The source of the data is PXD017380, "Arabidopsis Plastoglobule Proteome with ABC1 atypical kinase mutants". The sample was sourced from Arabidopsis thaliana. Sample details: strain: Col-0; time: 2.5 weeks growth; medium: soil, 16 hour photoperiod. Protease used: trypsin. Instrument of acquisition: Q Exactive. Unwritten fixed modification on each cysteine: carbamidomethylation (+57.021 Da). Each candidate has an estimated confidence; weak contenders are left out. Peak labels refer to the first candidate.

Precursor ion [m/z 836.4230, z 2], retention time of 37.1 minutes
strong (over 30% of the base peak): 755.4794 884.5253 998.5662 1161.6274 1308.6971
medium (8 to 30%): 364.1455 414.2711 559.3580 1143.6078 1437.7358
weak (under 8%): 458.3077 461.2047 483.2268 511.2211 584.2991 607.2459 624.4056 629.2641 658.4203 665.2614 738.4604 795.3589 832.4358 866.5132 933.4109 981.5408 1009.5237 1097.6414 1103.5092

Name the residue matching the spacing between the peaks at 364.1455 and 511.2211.
Gap: 147.0756 | Match: phenylalanine (F) | Residue mass: 147.0684

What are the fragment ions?
b3 at 364.1455; y4 at 458.3077; a4 at 483.2268; b4 at 511.2211; y5 at 559.3580; y6 at 658.4203; y7-NH3 at 738.4604; y7 at 755.4794; y8-H2O at 866.5132; y8 at 884.5253; y9-NH3 at 981.5408; y9 at 998.5662; y10-H2O at 1143.6078; y10 at 1161.6274; y11 at 1308.6971; y12 at 1437.7358

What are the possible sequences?
YAEFYNEPVTGLIR
Assignment confidence: 99%

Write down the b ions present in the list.
b3 and b4.

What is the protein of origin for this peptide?
FAD-dependent oxidoreductase domain-containing protein 1 (MJE7.7, Q9LV69), residues 219 to 232 (shared; other genes: 3).